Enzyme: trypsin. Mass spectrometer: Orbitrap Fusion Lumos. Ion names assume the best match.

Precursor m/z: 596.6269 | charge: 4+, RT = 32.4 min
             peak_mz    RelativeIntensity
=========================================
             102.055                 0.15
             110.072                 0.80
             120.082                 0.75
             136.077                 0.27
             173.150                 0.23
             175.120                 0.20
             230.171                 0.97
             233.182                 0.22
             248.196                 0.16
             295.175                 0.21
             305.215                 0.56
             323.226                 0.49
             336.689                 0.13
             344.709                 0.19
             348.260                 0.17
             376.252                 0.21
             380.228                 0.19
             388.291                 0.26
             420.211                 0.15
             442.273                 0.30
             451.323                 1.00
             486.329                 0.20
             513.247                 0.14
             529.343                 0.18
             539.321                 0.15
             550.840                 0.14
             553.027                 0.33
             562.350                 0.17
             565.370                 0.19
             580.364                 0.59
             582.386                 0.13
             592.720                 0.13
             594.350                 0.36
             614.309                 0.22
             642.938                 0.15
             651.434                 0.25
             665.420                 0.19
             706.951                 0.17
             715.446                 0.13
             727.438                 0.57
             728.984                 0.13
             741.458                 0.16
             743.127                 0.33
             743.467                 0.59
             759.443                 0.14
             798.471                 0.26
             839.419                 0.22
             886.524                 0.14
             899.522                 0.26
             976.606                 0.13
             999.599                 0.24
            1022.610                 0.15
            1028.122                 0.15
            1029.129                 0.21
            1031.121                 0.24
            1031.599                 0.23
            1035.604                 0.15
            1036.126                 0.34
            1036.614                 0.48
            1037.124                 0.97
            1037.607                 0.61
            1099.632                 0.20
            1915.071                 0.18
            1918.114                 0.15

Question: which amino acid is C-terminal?
K (lysine).

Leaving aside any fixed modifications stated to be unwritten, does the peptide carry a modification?
Yes, list a TMTpro tag on the N-terminus, a TMTpro tag on K1, a TMTpro tag on K2 and a TMTpro tag on K10.

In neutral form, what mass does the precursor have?
2382.478 Da, where the mass equals 4 times (m/z − 1.00728).

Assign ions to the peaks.
102.055 imm. E
120.082 imm. F
305.215 cleaved tag
451.323 y(1)
529.343 b(6)³⁺
553.027 b(7)³⁺
562.350 y(2)-H2O
580.364 y(2)
642.938 b(3)²⁺
727.438 y(3)
798.471 y(4)
899.522 y(5)
1099.632 y(7)

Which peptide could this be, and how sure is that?
[TMTpro]-K[TMTpro]K[TMTpro]DSLTAFEK[TMTpro] [very strong, 99%]

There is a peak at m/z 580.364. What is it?
Peak at m/z 580.364, assigned y(2): the last 2 residues (EK), charge 1+.